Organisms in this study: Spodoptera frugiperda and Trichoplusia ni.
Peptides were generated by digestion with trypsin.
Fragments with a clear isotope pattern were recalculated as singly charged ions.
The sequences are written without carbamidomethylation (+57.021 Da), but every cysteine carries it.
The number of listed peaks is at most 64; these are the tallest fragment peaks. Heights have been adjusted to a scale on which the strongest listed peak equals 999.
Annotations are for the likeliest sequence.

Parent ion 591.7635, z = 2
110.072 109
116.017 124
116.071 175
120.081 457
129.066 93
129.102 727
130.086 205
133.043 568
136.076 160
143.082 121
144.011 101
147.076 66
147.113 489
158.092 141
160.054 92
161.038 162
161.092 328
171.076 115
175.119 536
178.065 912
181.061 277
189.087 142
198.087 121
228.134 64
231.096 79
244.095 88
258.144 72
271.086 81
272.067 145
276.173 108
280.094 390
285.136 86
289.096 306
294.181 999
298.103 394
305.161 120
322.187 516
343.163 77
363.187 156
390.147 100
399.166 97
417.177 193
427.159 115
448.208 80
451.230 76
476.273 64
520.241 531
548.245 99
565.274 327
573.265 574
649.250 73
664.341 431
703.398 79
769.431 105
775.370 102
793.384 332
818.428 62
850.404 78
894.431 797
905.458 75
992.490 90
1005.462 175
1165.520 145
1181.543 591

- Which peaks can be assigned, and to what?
  175.119 [y1 +R], 322.187 [y2 +F], 451.230 [y3 +E], 565.274 [y4 +N], 664.341 [y5 +V], 793.384 [y6 +E], 894.431 [y7 +T], 289.096 [b2 +CQ], 390.147 [b3 +T], 158.092 [y1-NH3], 305.161 [y2-NH3], 548.245 [y4-NH3], 775.370 [y6-H2O], 1005.462 [y8-NH3], 271.086 [b2-H2O], 272.067 [b2-NH3], 133.043 [a1], 343.163 [internal-EVN], 120.081 [imm(F)]

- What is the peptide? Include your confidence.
  CQTEVNEFR
Confidence: confident, 99%

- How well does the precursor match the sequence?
  Theory gives m/z 591.7640; the error is then -0.9 ppm.

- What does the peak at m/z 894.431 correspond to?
  m/z 894.431 corresponds to y7, i.e. the last 7 residues (TEVNEFR), charge 1+.